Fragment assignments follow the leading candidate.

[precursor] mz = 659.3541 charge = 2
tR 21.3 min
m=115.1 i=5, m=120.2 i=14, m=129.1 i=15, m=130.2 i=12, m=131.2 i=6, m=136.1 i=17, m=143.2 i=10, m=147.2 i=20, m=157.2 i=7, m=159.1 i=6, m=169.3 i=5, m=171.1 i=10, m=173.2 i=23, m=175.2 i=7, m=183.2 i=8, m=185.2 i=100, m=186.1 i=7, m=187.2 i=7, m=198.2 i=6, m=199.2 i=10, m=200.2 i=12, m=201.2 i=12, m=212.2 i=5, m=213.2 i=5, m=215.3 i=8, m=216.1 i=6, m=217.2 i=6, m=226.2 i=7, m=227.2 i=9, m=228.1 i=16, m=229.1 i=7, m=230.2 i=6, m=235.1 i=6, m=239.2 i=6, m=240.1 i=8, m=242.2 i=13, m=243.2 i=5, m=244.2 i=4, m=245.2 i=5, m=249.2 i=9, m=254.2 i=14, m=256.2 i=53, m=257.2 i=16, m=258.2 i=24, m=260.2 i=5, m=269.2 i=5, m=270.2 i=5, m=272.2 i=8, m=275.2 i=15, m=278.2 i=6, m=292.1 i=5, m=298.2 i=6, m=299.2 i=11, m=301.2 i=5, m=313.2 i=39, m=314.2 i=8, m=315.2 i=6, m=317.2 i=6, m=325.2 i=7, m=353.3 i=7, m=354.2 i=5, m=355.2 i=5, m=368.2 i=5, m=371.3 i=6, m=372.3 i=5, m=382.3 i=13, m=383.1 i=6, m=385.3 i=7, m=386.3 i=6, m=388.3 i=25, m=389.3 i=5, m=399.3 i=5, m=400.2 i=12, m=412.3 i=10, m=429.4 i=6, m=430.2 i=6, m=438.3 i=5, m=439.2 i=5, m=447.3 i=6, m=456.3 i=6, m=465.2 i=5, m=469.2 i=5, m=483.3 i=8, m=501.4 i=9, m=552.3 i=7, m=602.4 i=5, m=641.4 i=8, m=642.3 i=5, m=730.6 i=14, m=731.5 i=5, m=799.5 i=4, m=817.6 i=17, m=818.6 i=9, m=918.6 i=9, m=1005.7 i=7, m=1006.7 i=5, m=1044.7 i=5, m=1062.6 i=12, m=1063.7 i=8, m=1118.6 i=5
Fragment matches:
- y1 +K, 147.2
- y2 +Q, 275.2
- y3 +L, 388.3
- y5 +TI, 602.4
- y7 +AG, 730.6
- y8 +S, 817.6
- y9 +T, 918.6
- y10 +S, 1005.7
- y11 +G, 1062.6
- b2 +(ac)-AA, 185.2
- b3 +A, 256.2
- b4 +G, 313.2
- b5 +S, 400.2
- y1-H2O, 129.1
- y2-NH3, 258.2
- y3-NH3, 371.3
- b5-H2O, 382.3
- b6-H2O, 483.3
- b8-H2O, 641.4
- a2, 157.2
- a3, 228.1
- y4 or b6, 501.4
- y3 iso1, 389.3
- y7 iso1, 731.5
- y8 iso1, 818.6
- y11 iso1, 1063.7
Potential peptides:
1) (ac)-AAAGSTSAGTILQK: 0.99
PTMs: acetylation on the N-terminus; Formula: C55H96N16O21; Theoretical neutral mass: 1316.6936 Da; Mass error: +0.0 ppm; From protein: Uncharacterized protein LOC552534 (552534, A0A7M7RB05); Measured neutral mass: 1316.694 Da

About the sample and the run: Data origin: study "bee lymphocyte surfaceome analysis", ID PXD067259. Sample from Apis mellifera. The protein sample was treated with trypsin for digestion. Acquisition: HCD on Orbitrap Exploris 240. The fragment scans are low resolution (about ±0.5 m/z).